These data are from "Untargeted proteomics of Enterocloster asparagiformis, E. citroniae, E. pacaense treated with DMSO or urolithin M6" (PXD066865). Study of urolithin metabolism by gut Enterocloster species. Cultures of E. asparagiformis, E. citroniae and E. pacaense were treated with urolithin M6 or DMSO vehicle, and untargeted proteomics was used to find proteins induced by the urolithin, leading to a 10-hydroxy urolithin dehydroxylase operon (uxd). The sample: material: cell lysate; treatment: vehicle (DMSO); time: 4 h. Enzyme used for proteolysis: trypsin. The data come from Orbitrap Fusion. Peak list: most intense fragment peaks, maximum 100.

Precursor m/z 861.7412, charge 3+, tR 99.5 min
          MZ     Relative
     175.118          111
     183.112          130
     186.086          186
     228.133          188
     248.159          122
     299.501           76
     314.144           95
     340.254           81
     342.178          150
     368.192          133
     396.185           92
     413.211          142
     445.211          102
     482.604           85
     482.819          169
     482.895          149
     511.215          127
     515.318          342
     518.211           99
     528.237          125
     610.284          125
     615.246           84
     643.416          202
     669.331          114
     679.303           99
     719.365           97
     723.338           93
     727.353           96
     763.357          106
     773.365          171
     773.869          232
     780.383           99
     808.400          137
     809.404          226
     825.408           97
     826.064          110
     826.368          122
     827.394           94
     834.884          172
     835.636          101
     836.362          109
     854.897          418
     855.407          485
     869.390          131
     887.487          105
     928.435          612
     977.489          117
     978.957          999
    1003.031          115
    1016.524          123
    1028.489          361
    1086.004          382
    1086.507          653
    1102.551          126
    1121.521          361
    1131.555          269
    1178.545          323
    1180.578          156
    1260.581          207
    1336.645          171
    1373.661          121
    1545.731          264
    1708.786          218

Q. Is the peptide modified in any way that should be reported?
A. Modifications to report: none.

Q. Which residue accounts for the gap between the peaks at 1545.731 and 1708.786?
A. Between the peaks lies a gap of 163.055, matching tyrosine (Y), for which the residue mass is 163.063.

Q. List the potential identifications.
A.
#1 AGVNADVTFYGDLEDEEDKPVATK: 99%

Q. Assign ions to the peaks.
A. 186.086 = int NA, 228.133 = b(3), 248.159 = y(2), 342.178 = b(4), 396.185 = b(5)-NH3, 413.211 = b(5), 511.215 = b(6)-NH3, 515.318 = y(5), 528.237 = b(6), 610.284 = b(7)-NH3, 643.416 = y(6), 773.365 = y(14)++, 773.869 = y(14)++ iso1, 854.897 = y(15)++, 887.487 = y(8), 928.435 = y(16)++, 978.957 = y(17)++, 1016.524 = y(9), 1028.489 = y(18)++, 1086.004 = y(19)++, 1086.507 = y(19)++ iso1, 1121.521 = y(20)++, 1131.555 = y(10), 1178.545 = y(21)++, 1260.581 = y(11), 1373.661 = y(12), 1545.731 = y(14), 1708.786 = y(15)

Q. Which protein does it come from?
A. Uncharacterized protein (GPL26_28780, A0A3E2VEC7, Enterocloster citroniae), residues 177 to 200 (shared; other genes: 1).

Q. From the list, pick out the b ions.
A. b3, b4, b5 and b6.